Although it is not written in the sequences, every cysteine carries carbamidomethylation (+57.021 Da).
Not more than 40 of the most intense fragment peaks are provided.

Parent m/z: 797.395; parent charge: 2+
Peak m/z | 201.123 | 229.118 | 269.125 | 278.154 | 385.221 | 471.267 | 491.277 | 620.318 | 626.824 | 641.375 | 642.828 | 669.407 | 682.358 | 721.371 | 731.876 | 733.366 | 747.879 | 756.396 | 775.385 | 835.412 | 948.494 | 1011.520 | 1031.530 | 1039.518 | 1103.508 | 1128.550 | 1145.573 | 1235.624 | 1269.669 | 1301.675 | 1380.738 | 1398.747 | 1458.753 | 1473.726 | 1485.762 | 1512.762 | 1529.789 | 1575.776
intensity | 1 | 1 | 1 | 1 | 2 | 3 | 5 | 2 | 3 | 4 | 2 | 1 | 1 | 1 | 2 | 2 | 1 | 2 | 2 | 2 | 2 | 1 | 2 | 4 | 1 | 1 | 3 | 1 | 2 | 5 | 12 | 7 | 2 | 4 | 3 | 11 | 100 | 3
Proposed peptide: VERNM[+15.9949]INTEGRKM
Probability: 0.90
Also possible: -
Modifications: oxidation on M5
Monoisotopic mass: 1592.7763 Da
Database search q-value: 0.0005
From protein: Synaptonemal complex protein 4 (syp-4, Q9N5K3)
Protein positions: 31-43
Organism: Caenorhabditis elegans
Measured neutral mass: 1592.775 Da
Order not fixed by the main ion series: V1-E2, N4-M5, G10-R11, K12-M13
Identified fragments: 201.123 a2; 229.118 b2; 278.154 y2; 385.221 b3; 491.277 y4; 620.318 y5; 721.371 y6; 835.412 y7; 948.494 y8; 1031.530 y9-CH4SO; 1039.518 b9-CH4SO; 1103.508 b9; 1145.573 y10-CH4SO; 1301.675 y11-CH4SO; 1380.738 b12-CH4SO

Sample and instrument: Taxon: Caenorhabditis elegans. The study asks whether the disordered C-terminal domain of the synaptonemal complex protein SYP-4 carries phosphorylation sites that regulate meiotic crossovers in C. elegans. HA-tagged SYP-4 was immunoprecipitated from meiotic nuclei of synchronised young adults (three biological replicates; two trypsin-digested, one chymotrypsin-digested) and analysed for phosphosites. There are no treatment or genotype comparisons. Sample details: strain: syp-4::ha(ie29); gfp::cosa-1(meIs8); genotype: HA-tagged SYP-4, GFP-tagged COSA-1; material: meiotic nuclei from germline; time: young adult (48 hours after L1); medium: peptone-enriched nematode growth medium with E. coli OP50; treatment: bait: anti-HA antibody (SYP-4::HA); extract: anti-HA immunoprecipitation, in-gel digestion. The protease here was chymotrypsin.